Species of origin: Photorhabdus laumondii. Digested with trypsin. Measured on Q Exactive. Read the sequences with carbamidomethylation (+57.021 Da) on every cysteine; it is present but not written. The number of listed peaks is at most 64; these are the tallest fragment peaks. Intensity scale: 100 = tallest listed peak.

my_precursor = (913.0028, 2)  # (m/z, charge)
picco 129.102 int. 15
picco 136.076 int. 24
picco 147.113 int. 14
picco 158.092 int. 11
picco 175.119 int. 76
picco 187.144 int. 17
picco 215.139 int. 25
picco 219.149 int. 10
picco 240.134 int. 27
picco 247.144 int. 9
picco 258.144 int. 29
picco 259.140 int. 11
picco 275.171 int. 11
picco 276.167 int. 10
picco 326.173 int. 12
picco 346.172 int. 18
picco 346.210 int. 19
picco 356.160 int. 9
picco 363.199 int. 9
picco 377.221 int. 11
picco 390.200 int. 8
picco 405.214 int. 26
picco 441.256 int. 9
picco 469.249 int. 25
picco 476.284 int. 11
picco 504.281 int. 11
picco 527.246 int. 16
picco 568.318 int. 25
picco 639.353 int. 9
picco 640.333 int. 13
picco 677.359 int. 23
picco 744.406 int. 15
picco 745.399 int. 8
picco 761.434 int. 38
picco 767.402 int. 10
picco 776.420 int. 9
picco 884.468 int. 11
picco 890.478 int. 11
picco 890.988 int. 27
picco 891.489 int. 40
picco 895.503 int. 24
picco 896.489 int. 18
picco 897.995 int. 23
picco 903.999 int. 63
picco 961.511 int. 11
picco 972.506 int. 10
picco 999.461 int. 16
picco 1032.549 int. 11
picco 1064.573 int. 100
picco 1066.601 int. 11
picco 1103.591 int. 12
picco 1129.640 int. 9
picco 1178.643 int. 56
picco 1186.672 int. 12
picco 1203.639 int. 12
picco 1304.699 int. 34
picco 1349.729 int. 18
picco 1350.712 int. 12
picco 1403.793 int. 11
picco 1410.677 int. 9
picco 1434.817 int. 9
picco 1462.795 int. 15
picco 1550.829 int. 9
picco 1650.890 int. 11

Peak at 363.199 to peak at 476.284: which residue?
The gap amounts to 113.085; the matching residue is leucine or isoleucine (L/I) at residue mass 113.084.

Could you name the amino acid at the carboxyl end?
The residue is arginine (R).

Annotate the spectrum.
175.119	y1 +R
276.167	y2 +T
363.199	y3 +S
476.284	y4 +I
639.353	y5 +Y
767.402	y7 +AG
1064.573	y10 +PSI
258.144	b3 +GSL
405.214	b4 +F
504.281	b5 +V
761.434	b7 +TR
1129.640	b11
1186.672	b12 +G
1349.729	b13 +Y
1462.795	b14 +I
1650.890	b16 +ST
158.092	y1-NH3
259.140	y2-NH3
346.172	y3-NH3
1203.639	y11-NH3
1304.699	y12-NH3
1550.829	y14-NH3
240.134	b3-H2O
744.406	b7-NH3
377.221	a4
1434.817	a14
903.999	precursor-H2O²⁺
219.149	int(FV-CO)
247.144	int(FV)
136.076	imm(Y)
745.399	b7-NH3 M+1
1350.712	b13 M+1

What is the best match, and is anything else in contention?
GSLFVTRPSIAGYISTR - high

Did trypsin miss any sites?
No.

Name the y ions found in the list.
y1, y2, y3, y4, y5, y7 and y10.